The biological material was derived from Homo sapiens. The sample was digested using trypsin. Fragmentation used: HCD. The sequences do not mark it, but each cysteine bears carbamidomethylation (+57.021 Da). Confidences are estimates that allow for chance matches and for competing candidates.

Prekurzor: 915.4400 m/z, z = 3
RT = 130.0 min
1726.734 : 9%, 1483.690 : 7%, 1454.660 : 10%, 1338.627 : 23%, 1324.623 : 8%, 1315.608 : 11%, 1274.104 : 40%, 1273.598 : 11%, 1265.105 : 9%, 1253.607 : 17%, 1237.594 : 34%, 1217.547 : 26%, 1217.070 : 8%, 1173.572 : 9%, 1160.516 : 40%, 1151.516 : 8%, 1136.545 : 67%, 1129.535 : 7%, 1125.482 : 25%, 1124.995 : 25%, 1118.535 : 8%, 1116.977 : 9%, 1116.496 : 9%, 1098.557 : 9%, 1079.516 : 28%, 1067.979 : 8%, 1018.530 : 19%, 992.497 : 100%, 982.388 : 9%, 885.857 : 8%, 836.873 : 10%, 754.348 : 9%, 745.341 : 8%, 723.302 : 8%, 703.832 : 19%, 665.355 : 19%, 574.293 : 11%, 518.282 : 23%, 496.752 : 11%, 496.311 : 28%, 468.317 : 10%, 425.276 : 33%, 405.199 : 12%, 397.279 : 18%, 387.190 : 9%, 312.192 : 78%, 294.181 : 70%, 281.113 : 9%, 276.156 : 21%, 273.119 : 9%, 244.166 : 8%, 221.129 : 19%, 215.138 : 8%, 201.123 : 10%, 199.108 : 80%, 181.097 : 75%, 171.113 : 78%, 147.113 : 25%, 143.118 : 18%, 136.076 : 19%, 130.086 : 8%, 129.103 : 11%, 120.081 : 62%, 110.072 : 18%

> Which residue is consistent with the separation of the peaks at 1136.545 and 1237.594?
Gap 101.049: threonine (T), residue mass 101.048.

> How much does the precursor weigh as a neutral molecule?
2743.298 Da, which is the difference m/z − 1.00728 multiplied by 3.

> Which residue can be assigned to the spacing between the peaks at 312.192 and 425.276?
The observed gap, 113.084, agrees with the residue mass of leucine or isoleucine (L/I), 113.084.

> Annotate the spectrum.
147.11	y1
276.16	y2
405.20	y3
518.28	y4
665.36	y5
992.50	y8
496.75	y8(2+)
1079.52	y9
1136.55	y10
1237.59	y11
1338.63	y12
1125.00	y22(2+)
1160.52	y23(2+)
1217.07	y24(2+)
1273.60	y25(2+)
199.11	b2
312.19	b3
425.28	b4
496.31	b5
1018.53	b11
574.29	b12(2+)
703.83	b15(2+)
754.35	b16(2+)
129.10	y1-H2O
130.09	y1-NH3
387.19	y3-H2O
1118.54	y10-H2O
1116.50	y22-NH3(2+)
1151.52	y23-H2O(2+)
1315.61	y26-NH3(2+)
181.10	b2-H2O
294.18	b3-H2O
745.34	b16-H2O(2+)
171.11	a2
397.28	a4
468.32	a5
215.14	int TL
110.07	imm. H
120.08	imm. F

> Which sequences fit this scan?
PTLLAN(+0.98)GGHGVEGSDTTGSPTEFLEEK
Certainty: 99%
Alternatives: none found

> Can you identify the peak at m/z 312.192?
mz=312.192; ion=b3; description=the first 3 residues (PTL), charge 1+

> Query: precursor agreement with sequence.
Calc. m/z 915.4348, error +5.7 ppm.

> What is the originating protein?
Microtubule-associated protein 4 (MAP4, P27816), residues 81 to 107.